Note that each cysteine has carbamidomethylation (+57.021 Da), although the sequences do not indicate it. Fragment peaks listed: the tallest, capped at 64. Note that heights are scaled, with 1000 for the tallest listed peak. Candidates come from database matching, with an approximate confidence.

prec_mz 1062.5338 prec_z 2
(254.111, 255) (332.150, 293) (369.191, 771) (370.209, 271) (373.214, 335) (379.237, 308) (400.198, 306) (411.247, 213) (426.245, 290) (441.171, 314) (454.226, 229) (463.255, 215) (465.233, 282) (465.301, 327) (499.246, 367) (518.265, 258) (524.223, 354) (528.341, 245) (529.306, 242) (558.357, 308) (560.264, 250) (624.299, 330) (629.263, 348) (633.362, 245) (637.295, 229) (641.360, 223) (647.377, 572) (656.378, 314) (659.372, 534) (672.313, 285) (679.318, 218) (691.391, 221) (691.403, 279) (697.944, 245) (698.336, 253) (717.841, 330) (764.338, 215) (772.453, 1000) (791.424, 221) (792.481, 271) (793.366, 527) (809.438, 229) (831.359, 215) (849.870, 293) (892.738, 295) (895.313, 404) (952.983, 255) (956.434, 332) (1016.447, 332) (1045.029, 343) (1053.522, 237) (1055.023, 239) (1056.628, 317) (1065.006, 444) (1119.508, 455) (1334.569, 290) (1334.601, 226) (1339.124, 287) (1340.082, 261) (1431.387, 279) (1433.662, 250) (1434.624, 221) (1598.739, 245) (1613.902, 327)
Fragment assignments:
  679.318 y5
  793.366 y6
  956.434 y7
  1119.508 y8
  560.264 y8 2+
  1334.601 y10
  1433.662 y11
  528.341 b5
  691.403 b6
  499.246 y4-NH3
  772.453 b7-H2O
  1053.522 precursor-H2O 2+
Best candidate: LSILTYVSQYYNYFHGR
Reliability: strong
Mods: none | Calculated monoisotopic mass: 2123.0476 Da | Backbone bonds with an ion: 7 of 16 | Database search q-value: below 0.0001 | Measured neutral mass: 2123.053 Da | Order not shown by the fragments: L1-T5, S8-Q9, Y13-R17

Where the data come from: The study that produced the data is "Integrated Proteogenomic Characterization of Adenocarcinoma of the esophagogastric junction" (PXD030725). The sample was sourced from Homo sapiens. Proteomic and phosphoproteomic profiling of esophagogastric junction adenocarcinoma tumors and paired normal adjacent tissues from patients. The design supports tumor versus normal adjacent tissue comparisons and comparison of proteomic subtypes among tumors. Sample conditions: material: esophagogastric junction tissue. Proteins were cut into peptides with trypsin. These spectra were measured on autoflex.